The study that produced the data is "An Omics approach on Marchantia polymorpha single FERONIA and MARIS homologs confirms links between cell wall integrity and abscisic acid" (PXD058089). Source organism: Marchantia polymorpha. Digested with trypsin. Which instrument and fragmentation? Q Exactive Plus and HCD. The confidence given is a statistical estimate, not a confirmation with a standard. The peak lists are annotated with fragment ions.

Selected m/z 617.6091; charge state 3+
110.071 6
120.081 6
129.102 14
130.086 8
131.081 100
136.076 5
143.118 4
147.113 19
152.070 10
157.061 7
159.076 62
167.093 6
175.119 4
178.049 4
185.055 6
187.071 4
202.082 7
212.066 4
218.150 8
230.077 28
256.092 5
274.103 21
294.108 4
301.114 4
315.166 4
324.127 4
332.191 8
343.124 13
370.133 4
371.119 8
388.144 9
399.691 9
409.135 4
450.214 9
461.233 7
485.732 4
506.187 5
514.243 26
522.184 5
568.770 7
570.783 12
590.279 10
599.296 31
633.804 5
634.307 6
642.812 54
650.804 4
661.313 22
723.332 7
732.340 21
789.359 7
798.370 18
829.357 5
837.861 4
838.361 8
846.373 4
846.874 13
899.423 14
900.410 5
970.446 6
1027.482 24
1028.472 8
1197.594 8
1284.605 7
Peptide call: none found